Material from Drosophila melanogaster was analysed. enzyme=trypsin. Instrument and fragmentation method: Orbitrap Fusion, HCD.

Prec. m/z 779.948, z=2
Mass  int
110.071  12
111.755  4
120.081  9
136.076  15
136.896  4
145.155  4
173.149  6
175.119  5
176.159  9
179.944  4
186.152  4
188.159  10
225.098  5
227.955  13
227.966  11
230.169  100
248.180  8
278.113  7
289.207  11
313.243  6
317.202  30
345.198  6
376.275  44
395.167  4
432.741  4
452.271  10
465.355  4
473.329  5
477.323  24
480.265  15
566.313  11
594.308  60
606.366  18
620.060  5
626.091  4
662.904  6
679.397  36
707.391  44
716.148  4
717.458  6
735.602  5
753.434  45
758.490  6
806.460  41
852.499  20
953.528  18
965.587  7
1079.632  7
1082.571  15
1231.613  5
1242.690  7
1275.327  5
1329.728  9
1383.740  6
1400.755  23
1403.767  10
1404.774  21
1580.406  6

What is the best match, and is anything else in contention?
[TMT6plex]-SYNLVFETK[TMT6plex] (prob. 0.99)

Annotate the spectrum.
376.275 → y1 +K[TMT6plex]
477.323 → y2 +T
606.366 → y3 +E
753.434 → y4 +F
852.499 → y5 +V
965.587 → y6 +L
1079.632 → y7 +N
1242.690 → y8 +Y
317.202 → b1 +[TMT6plex]-S
480.265 → b2 +Y
594.308 → b3 +N
707.391 → b4 +L
806.460 → b5 +V
953.528 → b6 +F
1082.571 → b7 +E
289.207 → a1
452.271 → a2
566.313 → a3
679.397 → a4
278.113 → YN internal
120.081 → F immonium
136.076 → Y immonium
230.169 → tag ion

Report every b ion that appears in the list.
b1, b2, b3, b4, b5, b6 and b7.

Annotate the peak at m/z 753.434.
The signal at m/z 753.434 is annotated y4: the last 4 residues (FETK), charge 1+.

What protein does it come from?
Peptide-N(4)-(N-acetyl-beta-glucosaminyl)asparagine amidase (Pngl, Q7KRR5), residues 558 to 566.

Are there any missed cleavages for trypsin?
Zero missed sites.